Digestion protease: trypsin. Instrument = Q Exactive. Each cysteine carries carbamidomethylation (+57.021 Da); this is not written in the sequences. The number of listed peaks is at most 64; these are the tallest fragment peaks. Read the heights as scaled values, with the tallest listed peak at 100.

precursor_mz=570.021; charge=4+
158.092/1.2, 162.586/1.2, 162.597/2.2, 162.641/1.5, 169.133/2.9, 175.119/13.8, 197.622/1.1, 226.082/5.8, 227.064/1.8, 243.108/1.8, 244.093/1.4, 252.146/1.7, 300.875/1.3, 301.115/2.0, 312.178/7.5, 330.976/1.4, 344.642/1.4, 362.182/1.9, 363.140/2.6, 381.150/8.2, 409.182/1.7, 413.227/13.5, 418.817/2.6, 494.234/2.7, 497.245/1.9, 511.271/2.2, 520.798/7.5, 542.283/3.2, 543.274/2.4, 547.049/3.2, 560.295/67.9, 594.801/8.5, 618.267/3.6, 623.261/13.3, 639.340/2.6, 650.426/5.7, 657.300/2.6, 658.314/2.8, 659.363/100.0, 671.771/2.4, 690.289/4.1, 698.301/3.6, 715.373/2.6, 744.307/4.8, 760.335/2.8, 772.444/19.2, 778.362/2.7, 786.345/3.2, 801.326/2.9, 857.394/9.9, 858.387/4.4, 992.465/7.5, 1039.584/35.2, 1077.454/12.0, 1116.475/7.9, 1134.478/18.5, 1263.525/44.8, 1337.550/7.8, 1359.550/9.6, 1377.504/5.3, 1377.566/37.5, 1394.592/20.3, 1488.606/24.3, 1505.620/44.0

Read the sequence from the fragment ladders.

Precursor neutral mass is 2276.055 Da (m/z 570.021, charge state 4+).

y-ion ladder, read starting at the C-terminus, from H2O plus a proton (19.018):
y1 175.119: +156.101 = R
y2 312.178: +137.059 = H
y3 413.227: +101.049 = T
y4 560.295: +147.068 = F
y5 659.363: +99.068 = V
y6 772.444: +113.081 = L/I
Subtracting the last y ion from MH+: 1504.62 = residues not identified by this step

The b ladder begins at 1.007 (a proton) and is read from the N-terminus:
b2 244.093: +243.086 = perhaps D + Q, or E + N, or G + W (order unknown)
b3 381.150: +137.057 = H
b4 494.234: +113.084 = L/I
b6 760.335: +266.101 = perhaps E + H (order unknown)
b? 1077.454: +317.119 = perhaps M + W (order unknown)
b? 1134.478: +57.024 = G
b? 1263.525: +129.047 = E
b? 1377.566: +114.041 = N
b? 1505.620: +128.054 = Q

Together the steps give (243.086 Da)HL(266.101 Da)(317.119 Da)GENQLVFTHR, with each open stretch written as its mass. Leu and Ile weigh the same, so both are written L.

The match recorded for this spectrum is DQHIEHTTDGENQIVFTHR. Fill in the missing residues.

243.086 = DQ (calculated 243.086)
266.101 = EH (calculated 266.102)
317.119 = TTD (calculated 317.122)
Total: 2276.057 Da calculated, 2276.055 Da from the precursor.

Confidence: 99%
Peak assignments:
  659.363 y5
  560.295 y4
  1263.525 b11
  1505.620 b13
  1377.566 b12
  1488.606 b13-NH3
  772.444 y6
  1134.478 b10
  175.119 y1
  413.227 y3
  623.261 b11-H2O²⁺
  1077.454 b9
  1359.550 b12-H2O
  381.150 b3
  1116.475 b10-H2O
  312.178 y2
  226.082 b2-H2O
  744.307 b13-H2O²⁺
  542.283 y4-H2O
  658.314 y11²⁺
  760.335 b6
  494.234 b4
  363.140 b3-H2O
  543.274 y4-NH3
  301.115 internal GEN
  227.064 b2-NH3
  243.108 internal NQ
  244.093 b2
  158.092 y1-NH3